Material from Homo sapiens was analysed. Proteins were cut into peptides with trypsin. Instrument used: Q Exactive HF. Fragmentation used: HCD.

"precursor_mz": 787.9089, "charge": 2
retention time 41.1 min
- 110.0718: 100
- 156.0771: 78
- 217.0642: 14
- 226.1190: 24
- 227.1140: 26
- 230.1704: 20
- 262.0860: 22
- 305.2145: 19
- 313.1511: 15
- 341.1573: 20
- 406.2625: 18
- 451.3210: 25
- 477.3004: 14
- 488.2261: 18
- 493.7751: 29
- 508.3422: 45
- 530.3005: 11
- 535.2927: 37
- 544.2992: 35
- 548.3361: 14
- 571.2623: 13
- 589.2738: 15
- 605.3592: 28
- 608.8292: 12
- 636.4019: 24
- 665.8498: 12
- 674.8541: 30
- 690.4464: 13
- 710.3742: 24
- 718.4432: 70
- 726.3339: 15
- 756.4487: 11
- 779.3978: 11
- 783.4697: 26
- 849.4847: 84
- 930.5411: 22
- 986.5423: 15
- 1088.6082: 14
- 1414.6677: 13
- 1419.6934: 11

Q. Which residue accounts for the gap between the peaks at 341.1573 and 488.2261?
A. The gap is 147.0688, which matches phenylalanine (F), residue mass 147.0684.

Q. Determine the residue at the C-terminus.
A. That is histidine (H).

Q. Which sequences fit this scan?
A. [TMTpro]-TAAGLMHTFNAH
Reliability: high, 99%
Close rivals: none in contention

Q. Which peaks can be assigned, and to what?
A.
imm H: 110.0718
y1: 156.0771
y2: 227.1140
intact tag: 305.2145
y3: 341.1573
b1: 406.2625
b2: 477.3004
y4: 488.2261
b7++: 493.7751
b8-H2O++: 535.2927
b8++: 544.2992
b3: 548.3361
y5-H2O: 571.2623
y5: 589.2738
b4: 605.3592
b9-H2O++: 608.8292
b10-H2O++: 665.8498
b10++: 674.8541
a5: 690.4464
b11++: 710.3742
b5: 718.4432
y6: 726.3339
p-NH3++: 779.3978
b6: 849.4847
b7: 986.5423

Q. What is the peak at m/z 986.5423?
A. At m/z 986.5423: b7, corresponding to the first 7 residues (TAAGLMH), charge 1+.